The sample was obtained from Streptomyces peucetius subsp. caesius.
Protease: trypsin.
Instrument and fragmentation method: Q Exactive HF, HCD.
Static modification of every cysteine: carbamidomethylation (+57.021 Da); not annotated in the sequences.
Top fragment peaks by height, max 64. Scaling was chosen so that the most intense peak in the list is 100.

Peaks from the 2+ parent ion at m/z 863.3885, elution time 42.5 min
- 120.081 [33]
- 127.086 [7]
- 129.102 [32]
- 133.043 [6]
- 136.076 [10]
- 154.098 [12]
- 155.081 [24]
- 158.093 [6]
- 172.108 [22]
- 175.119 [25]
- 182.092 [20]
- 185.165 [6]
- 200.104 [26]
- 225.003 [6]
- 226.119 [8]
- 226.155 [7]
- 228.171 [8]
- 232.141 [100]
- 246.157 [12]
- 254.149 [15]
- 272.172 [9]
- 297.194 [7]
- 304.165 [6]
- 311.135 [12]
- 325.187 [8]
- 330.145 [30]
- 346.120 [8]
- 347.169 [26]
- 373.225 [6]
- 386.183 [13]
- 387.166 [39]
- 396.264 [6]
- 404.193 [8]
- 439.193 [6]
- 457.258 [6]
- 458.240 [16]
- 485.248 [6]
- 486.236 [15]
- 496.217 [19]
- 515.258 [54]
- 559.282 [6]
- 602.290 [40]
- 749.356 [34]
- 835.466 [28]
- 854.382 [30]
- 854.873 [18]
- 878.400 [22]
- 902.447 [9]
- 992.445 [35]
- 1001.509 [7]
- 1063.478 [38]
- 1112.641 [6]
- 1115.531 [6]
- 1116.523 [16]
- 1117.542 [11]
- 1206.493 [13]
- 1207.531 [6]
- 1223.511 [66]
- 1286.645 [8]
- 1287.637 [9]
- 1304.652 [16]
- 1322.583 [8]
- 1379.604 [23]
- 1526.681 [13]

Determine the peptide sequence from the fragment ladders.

The neutral mass of the precursor (m/z 863.3885, 2+) is 1724.762 Da.

From a start of water plus a proton (19.018), the y ions read from the C-terminal end:
y1 175.119: +156.101 = R
y2 232.141: +57.022 = G
y(n) 515.258: +283.117 = a gap that fits P + W (order open)
y(n) 602.290: +87.032 = S
y(n) 749.356: +147.066 = F
y(n) 878.400: +129.044 = E
y(n) 992.445: +114.045 = N
y(n) 1063.478: +71.033 = A
y(n) 1223.511: +160.033 = C(+57.02)
y(n) 1322.583: +99.072 = V
y(n) 1526.681: +204.098 = a gap that fits F + G (order open)
MH+ minus the last y ion: 199.09 = a gap that fits A + Q (order open)

From the N-terminus, the b series, with one proton (1.007) as its origin:
b2 200.104: +199.097 = a gap that fits A + Q (order open)
b3 347.169: +147.065 = F
b4 404.193: +57.024 = G
b(n) 1379.604: +975.411 = residues not identified by this step
From the final b ion to the full peptide (MH+, water subtracted): 328.16 = residues not identified by this step

Across the two ladders, b 1379.604 to the complement of y 515.258: 168.09 = a gap that fits A + P (order open)
Across the two ladders, b 1379.604 to the complement of y 232.141: 115.03 = D

Result: <199.097>FGVCANEFS<168.09>DGR, incomplete where a mass is shown.

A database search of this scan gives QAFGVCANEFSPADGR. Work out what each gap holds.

QA accounts for the 199.097 gap (calc. 199.096).
PA accounts for the 168.09 gap (calc. 168.090).
Its calculated mass is 1724.758 Da, and the precursor gives 1724.762.

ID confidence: 99%
Fragment matches:
120.08,imm F
133.04,imm C(cam)
158.09,y1-NH3
172.11,a2
175.12,y1
182.09,b2-H2O
200.10,b2
232.14,y2
304.17,int. FGV
330.15,b3-NH3
346.12,int. CAN
347.17,b3
386.18,b4-H2O
387.17,b4-NH3
404.19,b4
485.25,b5-H2O
486.24,b5-NH3
515.26,y5
602.29,y6
749.36,y7
854.38,parent-H2O^2
854.87,parent-NH3^2
878.40,y8
992.45,y9
1063.48,y10
1206.49,y11-NH3
1223.51,y11
1322.58,y12
1379.60,b13
1526.68,y14